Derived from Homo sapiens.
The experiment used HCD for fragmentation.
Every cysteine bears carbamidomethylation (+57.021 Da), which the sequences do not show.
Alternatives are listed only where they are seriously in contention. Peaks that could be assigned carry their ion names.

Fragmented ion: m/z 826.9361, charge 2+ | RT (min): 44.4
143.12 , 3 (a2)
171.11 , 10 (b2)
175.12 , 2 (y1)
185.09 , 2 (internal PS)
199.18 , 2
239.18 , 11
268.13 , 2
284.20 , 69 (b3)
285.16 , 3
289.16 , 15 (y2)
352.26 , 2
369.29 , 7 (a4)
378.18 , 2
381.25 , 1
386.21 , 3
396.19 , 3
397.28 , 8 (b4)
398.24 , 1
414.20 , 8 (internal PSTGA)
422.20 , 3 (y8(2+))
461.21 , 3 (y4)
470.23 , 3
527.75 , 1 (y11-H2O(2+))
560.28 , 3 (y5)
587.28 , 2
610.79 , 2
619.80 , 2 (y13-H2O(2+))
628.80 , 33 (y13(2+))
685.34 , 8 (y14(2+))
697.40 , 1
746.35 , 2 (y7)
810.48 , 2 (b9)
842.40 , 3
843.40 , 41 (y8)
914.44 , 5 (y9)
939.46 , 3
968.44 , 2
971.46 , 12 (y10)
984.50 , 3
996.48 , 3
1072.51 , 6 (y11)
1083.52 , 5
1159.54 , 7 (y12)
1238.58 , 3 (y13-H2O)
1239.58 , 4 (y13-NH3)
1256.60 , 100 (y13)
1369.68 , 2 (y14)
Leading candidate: GLLLPSTGAPGEVGDNR, probability 0.99
PTMs: none; Elemental formula: C70H117N21O25; Species: Homo sapiens; Neutral mass: 1651.858 Da; Residues whose order the peaks leave open: G1-L2, G11-E12, G14-D15